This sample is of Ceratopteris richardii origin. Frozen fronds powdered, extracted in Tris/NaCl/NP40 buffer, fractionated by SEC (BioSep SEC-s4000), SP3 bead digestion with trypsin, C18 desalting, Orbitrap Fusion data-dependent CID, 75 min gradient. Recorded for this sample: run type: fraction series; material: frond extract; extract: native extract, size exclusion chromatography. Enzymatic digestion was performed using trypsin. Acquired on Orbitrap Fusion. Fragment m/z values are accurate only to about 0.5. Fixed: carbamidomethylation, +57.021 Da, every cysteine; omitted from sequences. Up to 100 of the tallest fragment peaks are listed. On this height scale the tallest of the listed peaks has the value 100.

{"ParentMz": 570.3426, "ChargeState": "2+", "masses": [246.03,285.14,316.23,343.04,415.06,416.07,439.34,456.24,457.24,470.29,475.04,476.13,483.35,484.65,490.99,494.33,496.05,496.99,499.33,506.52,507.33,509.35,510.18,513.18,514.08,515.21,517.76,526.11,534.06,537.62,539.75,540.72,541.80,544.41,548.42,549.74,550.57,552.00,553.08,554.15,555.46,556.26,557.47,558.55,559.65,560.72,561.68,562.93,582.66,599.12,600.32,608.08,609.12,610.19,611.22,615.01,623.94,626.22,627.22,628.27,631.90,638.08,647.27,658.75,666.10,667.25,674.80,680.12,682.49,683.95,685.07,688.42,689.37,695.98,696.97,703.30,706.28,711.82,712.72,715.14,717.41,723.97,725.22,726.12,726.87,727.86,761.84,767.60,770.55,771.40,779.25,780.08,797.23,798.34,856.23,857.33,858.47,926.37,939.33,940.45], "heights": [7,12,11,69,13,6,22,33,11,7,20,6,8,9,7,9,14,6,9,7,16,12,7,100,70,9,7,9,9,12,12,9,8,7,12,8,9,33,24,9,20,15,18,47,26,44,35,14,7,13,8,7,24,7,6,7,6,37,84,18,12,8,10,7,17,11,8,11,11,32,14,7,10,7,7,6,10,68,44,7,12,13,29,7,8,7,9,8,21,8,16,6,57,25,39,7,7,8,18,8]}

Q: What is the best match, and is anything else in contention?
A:
1) SIDVVLGLPAR 0.99

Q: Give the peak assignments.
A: 246.03 y2 | 343.04 y3 | 415.06 b4 | 456.24 y4 | 457.24 y4 M+1 | 470.29 y9^2 | 496.05 b5-H2O | 496.99 b5-H2O M+1 | 513.18 y5 | 626.22 y6 | 627.22 b6 | 628.27 b6 M+1 | 725.22 y7 | 726.12 y7 M+1 | 779.25 b8-H2O | 780.08 b8-H2O M+1 | 797.23 b8 | 798.34 b8 M+1 | 939.33 y9 | 940.45 y9 M+1

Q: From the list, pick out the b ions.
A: b4, b6 and b8.

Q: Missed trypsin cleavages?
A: No site was missed.